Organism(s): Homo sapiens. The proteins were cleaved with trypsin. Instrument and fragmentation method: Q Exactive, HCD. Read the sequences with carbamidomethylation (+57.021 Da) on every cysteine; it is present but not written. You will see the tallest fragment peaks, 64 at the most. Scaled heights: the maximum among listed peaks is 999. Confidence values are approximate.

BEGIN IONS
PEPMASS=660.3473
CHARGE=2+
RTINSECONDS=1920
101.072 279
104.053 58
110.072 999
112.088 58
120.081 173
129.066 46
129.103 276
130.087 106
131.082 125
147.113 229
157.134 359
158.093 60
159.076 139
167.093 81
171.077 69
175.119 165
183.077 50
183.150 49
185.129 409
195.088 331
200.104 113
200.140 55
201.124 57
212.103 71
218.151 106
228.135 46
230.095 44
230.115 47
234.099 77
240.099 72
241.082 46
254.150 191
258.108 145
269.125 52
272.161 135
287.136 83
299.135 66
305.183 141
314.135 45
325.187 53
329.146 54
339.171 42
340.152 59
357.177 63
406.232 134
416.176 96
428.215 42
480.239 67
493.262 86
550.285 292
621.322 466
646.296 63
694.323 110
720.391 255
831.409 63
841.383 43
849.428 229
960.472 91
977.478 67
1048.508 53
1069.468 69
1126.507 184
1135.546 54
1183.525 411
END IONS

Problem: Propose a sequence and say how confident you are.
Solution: LASAQEVAGSTSAK
Conf.: 99%

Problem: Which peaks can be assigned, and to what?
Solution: 147.113 y_1, 218.151 y_2, 305.183 y_3, 406.232 y_4, 493.262 y_5, 550.285 y_6, 621.322 y_7, 720.391 y_8, 849.428 y_9, 185.129 b_2, 272.161 b_3, 129.103 y_1-H2O, 130.087 y_1-NH3, 200.140 y_2-H2O, 201.124 y_2-NH3, 960.472 y_10-NH3, 480.239 y_10-H2O++, 254.150 b_3-H2O, 325.187 b_4-H2O, 157.134 a_2, 129.066 internal-AG, 131.082 internal-AS-CO, 159.076 internal-AS, 200.104 internal-AQ, 212.103 internal-ASA-H2O, 228.135 internal-VAG, 230.115 internal-ASA, 240.099 internal-QE-H2O, 258.108 internal-QE, 269.125 internal-SAQ-H2O, 287.136 internal-SAQ, 329.146 internal-AQE, 357.177 internal-QEV, 416.176 internal-SAQE, 428.215 internal-AQEV, 101.072 immonium Q

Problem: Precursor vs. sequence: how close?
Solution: m/z calculated: 660.3437. Resulting error: +5.4 ppm.

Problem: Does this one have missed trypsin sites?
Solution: Zero missed sites.